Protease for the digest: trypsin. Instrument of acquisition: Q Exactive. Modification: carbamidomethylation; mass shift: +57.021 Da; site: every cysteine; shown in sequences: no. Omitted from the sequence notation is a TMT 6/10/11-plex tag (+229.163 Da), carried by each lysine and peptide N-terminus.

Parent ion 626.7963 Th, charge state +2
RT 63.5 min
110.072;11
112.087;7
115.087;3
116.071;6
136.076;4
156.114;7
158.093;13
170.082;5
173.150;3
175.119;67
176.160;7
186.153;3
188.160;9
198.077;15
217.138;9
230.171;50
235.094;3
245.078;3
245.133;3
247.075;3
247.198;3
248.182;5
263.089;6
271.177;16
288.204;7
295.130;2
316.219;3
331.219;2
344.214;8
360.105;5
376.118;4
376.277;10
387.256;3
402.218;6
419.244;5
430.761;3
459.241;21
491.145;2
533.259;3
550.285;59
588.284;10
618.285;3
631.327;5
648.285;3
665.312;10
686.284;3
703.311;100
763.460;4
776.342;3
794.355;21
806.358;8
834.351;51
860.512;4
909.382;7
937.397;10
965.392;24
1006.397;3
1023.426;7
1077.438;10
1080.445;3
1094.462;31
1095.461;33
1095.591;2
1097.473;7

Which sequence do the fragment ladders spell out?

From precursor m/z 626.7963 and charge 2+, the neutral mass comes to 1251.578 Da.

y series read C-terminus first; origin at water plus a proton (19.018):
y1 175.119: +156.101 = R
y2 288.204: +113.085 = L/I
y3 419.244: +131.040 = M
y4 550.285: +131.041 = M
y5 665.312: +115.027 = D
y6 794.355: +129.043 = E
y7 909.382: +115.027 = D
From the last y ion to the whole peptide (MH+): 343.20 = N with the terminal +229.16

b ions in order from the N-terminus, measured from a proton (1.007):
b1 344.214: +343.207 = N with the terminal +229.16
b2 459.241: +115.027 = D
b3 588.284: +129.043 = E
b4 703.311: +115.027 = D
b5 834.351: +131.040 = M
b6 965.392: +131.041 = M
Taking water and the last b ion from MH+ leaves 269.18 = maybe L/I + R; order not shown

Match = NDEDMMIR, mass (calc.) = 1251.579 Da. Note that the steps do not separate L from I.

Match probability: 0.99
Peaks accounted for:
703.311: b4
175.119: y1
550.285: y4
834.351: b5
230.171: whole tag
965.392: b6
794.355: y6
459.241: b2
271.177: y2-NH3
158.093: y1-NH3
665.312: y5
937.397: a6
588.284: b3
217.138: int MI-CO
344.214: b1
806.358: a5
288.204: y2
909.382: y7
112.087: imm. R-NH3
263.089: int MM
402.218: y3-NH3
360.105: int DED
419.244: y3
376.118: int EDM
618.285: parent-NH3(2+)
686.284: b4-NH3
316.219: a1
245.078: int DE
235.094: int MM-CO
245.133: int MI
533.259: y4-NH3
776.342: y6-H2O
247.075: int DM
648.285: y5-NH3
491.145: int DEDM